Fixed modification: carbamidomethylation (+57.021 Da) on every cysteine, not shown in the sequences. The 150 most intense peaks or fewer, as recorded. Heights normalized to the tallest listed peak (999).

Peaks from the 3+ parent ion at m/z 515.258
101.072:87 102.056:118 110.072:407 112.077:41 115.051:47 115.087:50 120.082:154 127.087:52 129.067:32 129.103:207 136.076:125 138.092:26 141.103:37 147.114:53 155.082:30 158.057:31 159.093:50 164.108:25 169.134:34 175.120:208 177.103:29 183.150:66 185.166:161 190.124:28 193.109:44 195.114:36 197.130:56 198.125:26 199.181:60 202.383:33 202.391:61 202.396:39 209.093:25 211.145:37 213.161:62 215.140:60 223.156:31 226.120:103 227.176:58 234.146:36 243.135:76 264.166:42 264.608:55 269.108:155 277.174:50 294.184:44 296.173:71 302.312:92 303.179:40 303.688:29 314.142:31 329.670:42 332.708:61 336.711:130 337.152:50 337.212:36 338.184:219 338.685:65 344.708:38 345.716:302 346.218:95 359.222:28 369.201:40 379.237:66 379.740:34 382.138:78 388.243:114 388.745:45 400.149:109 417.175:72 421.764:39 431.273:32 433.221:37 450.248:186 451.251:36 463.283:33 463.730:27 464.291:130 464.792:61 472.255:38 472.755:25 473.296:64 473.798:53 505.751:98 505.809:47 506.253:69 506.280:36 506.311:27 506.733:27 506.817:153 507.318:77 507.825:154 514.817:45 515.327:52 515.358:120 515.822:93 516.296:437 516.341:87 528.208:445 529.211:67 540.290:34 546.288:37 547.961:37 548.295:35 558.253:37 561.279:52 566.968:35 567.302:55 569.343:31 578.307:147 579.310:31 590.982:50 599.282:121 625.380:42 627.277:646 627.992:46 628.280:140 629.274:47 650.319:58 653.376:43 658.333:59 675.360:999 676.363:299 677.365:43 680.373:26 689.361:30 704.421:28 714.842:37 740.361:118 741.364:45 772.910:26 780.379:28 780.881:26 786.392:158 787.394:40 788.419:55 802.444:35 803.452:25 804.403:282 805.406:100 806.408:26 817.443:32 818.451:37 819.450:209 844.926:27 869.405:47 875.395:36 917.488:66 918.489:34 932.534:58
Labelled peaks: 175.120 y1 +R, 303.179 y2 +Q, 450.248 y3 +F, 578.307 y4 +Q, 675.360 y5 +P, 338.184 y5++, 804.403 y6 +E, 917.488 y7 +I, 269.108 b2 +HM, 400.149 b3 +M, 528.208 b4 +Q, 264.608 b4++, 627.277 b5 +V, 314.142 b5++, 740.361 b6 +I, 869.405 b7 +E, 433.221 y3-NH3, 561.279 y4-NH3, 658.333 y5-NH3, 329.670 y5-NH3++, 786.392 y6-H2O, 382.138 b3-H2O, 599.282 a5, 185.166 int. VI-CO, 198.125 int. PQ-CO, 213.161 int. VI, 215.140 int. IE-CO, 226.120 int. PQ, 243.135 int. IE, 101.072 immonium Q, 102.056 immonium E, 110.072 immonium H, 120.082 immonium F, 338.685 y5++ 13C, 451.251 y3 13C, 529.211 b4 13C, 579.310 y4 13C, 628.280 b5 13C, 676.363 y5 13C, 677.365 y5 13C2, 741.364 b6 13C, 787.394 y6-H2O 13C, 805.406 y6 13C, 806.408 y6 13C2, 918.489 y7 13C
Best hit: HMMQVIEPQFQR [confident]
Share of listed intensity explained: 51%
Cleavages seen: 10 of 11
Protein: F-box/WD repeat-containing protein 7 (FBXW7, F1MNN4)
Protein's organism: Bos taurus
Observed mass: 1542.752 Da
Stretches of unproven order: H1-M2

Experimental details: Species of origin: Bos taurus. The sample: material: in vitro matured oocytes (pool of 200). Digested with trypsin. Which instrument? Q Exactive.